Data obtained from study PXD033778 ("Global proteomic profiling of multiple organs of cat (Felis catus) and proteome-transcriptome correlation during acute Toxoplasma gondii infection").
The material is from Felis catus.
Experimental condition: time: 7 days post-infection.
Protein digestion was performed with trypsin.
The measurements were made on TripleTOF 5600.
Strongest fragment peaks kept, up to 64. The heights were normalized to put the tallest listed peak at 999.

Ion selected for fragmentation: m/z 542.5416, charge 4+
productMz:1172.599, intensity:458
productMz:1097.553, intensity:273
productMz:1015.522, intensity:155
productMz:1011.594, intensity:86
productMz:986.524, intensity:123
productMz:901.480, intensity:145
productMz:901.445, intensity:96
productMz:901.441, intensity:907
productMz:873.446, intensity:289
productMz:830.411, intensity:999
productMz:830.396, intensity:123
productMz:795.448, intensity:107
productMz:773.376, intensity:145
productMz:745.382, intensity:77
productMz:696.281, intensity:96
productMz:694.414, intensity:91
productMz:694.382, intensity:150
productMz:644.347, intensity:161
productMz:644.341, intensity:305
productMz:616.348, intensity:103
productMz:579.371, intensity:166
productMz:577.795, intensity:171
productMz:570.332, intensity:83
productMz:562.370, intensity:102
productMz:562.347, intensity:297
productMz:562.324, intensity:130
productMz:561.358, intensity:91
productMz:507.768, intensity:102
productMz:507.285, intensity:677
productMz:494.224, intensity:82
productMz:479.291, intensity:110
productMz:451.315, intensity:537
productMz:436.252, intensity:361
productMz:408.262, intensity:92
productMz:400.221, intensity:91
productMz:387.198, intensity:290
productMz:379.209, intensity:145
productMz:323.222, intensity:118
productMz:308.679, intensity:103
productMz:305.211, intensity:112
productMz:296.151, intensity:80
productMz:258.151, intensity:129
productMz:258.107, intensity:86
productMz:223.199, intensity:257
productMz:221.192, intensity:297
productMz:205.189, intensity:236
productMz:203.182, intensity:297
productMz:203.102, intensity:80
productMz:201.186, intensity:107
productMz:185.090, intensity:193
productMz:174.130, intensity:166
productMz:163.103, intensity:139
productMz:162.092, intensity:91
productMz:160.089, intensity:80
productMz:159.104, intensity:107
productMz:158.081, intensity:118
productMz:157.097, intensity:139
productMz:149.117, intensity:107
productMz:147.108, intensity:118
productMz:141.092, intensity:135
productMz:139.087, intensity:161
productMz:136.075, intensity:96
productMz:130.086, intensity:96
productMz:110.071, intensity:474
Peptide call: [iTRAQ8plex]-MAHEGALTGVTTDQK[iTRAQ8plex]
How sure: 0.99
Formula: C78[13C]14H155N25[15N]2O30S
Precursor mass error: -8.8 ppm
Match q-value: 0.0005
Protein match: Titin (TTN, A0ABI8A553)
Residues: 1813-1827
Taxon: Felis catus
Measured neutral mass: 2166.137 Da
Order not shown by the fragments: T8-G9, V10-T11, T12-D13
Peaks accounted for:
ion	m/z
b5	830.411
b2	507.285
y1	451.315
imm H	110.071
b9	1172.599
b1	436.252
y2-NH3	562.347
b4++	387.198
internal TT-H2O	185.090
b9-H2O++	577.795
y2	579.371
b3	644.347
internal GV	157.097
whole tag	305.211
a2	479.291
y4	795.448
a3	616.348
b7++	507.768
b6	901.445
internal EGA	258.107
internal TT	203.102